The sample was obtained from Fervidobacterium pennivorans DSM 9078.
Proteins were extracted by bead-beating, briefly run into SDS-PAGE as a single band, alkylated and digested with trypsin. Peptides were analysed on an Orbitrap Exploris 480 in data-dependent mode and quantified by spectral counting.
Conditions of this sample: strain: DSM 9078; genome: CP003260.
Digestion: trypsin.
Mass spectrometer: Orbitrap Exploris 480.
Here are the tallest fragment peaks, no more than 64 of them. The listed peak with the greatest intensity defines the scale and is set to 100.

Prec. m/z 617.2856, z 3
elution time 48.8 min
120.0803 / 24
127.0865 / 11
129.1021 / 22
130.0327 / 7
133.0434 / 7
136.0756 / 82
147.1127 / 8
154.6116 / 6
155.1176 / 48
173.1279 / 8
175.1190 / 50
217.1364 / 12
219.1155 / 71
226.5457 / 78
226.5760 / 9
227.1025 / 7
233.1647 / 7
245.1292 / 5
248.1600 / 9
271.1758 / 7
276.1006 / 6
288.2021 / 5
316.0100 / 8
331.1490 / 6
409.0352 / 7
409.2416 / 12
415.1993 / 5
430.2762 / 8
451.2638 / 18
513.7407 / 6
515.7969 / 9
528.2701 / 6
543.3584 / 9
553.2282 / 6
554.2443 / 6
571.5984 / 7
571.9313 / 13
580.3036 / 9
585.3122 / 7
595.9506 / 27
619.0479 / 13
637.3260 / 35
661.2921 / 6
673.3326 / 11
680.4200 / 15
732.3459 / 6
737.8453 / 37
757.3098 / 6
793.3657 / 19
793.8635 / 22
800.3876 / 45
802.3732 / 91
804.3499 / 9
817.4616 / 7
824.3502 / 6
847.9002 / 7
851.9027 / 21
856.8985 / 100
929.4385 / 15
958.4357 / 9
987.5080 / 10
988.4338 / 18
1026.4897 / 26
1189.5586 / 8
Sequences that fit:
1. M(ox)VEERYPEYGEYIR (confidence 99%)
Modified residues: oxidation on M1 | Chemical formula: C82H120N20O27S | Monoisotopic mass: 1848.8353 Da | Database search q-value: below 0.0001 | Protein's organism: Fervidobacterium pennivorans | Precursor neutral mass: 1848.835 Da | Order taken from the database: none
Peaks accounted for: {"y12²⁺": 802.37, "Imm-Y": 136.08, "a2": 219.12, "y1": 175.12, "y6": 800.39, "y11²⁺": 737.85, "y5": 637.33, "precursor-CH4SO³⁺": 595.95, "y8": 1026.49, "y12-NH3²⁺": 793.86, "y13²⁺": 851.90, "y12-H2O²⁺": 793.37, "y3": 451.26, "y7": 929.44, "y10²⁺": 673.33, "y4": 580.30, "y9": 1189.56, "y2-NH3": 271.18, "internal PE": 227.10, "b5": 661.29, "b6": 824.35, "y8²⁺": 513.74, "b5²⁺": 331.15, "internal YPEY": 553.23, "y2": 288.20}